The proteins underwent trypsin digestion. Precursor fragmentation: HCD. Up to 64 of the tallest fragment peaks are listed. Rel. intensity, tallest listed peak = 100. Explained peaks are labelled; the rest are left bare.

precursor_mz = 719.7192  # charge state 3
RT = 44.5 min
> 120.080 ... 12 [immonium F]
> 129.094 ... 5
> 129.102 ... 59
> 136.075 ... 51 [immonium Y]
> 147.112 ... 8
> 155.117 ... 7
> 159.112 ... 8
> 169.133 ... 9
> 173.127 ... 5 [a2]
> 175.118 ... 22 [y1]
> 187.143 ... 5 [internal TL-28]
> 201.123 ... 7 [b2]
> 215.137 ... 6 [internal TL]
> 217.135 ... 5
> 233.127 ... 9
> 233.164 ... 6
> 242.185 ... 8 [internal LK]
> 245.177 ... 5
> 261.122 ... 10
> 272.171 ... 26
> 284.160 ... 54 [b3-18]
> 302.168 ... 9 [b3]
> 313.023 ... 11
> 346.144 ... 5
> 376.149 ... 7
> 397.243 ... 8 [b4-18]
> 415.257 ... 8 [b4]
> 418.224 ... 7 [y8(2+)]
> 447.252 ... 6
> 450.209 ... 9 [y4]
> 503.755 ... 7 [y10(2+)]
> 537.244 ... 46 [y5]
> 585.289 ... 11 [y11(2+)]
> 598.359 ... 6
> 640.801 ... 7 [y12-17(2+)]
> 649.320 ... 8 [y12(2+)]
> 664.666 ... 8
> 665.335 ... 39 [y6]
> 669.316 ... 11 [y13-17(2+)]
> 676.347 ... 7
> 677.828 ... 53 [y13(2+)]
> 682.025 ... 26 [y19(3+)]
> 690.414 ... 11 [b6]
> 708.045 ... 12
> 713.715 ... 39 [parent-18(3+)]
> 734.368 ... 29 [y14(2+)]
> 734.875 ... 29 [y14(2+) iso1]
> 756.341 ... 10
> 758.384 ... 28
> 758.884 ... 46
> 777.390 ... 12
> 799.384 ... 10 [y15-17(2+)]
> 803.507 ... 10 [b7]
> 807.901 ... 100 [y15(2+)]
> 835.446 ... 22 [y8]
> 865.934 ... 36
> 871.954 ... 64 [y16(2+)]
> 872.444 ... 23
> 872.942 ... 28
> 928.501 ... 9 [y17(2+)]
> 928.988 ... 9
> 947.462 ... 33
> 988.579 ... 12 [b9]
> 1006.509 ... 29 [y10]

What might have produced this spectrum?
{"LSTLKFIGQYGNGLKSGSMR": "99%"}